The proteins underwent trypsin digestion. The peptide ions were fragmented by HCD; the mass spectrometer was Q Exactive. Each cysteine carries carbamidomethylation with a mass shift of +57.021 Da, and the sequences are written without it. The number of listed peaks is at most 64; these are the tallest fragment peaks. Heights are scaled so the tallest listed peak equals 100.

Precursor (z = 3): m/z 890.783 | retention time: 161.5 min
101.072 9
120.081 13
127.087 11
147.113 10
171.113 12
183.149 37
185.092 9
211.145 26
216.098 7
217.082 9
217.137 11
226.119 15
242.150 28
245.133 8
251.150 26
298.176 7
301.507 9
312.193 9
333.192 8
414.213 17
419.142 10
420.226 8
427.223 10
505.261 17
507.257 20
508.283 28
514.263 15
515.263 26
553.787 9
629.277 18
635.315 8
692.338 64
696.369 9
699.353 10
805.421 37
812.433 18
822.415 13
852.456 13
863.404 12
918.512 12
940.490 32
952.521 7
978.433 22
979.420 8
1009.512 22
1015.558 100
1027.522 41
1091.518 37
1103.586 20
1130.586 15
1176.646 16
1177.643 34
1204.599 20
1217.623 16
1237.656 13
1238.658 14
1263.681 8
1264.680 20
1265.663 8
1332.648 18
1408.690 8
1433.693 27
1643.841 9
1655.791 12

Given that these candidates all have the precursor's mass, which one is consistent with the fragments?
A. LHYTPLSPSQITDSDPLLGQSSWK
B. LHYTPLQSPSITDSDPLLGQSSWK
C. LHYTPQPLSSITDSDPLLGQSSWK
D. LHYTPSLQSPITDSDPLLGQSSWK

D, LHYTPSLQSPITDSDPLLGQSSWK. Compare the matched b and y ions: 20 for A, 20 for B, 19 for C and 26 for D.

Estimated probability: 0.99
Labelled peaks: imm Q 101.072, y1 147.113, int LG 171.113, int PI-CO 183.149, int PS 185.092, int PI 211.145, int QS 216.098, int TD 217.082, int LQ 242.150, b2 251.150, int PSL 298.176, int PIT 312.193, y2 333.192, b3 414.213, int TDSD 419.142, y3 420.226, int PITD 427.223, b9-H2O 2+ 505.261, y4 507.257, y9 2+ 508.283, b9 2+ 514.263, b4 515.263, b10-H2O 2+ 553.787, int PITDSD 629.277, y5 635.315, y6 692.338, b6 699.353, y7 805.421, b7 812.433, y15 2+ 822.415, y8 918.512, b8 940.490, b9-H2O 1009.512, y9 1015.558, b9 1027.522, y10 1130.586, y11 1217.623, b11 1237.656, b11 13C 1238.658, y12 1332.648, y13 1433.693, y15 1643.841, b15 1655.791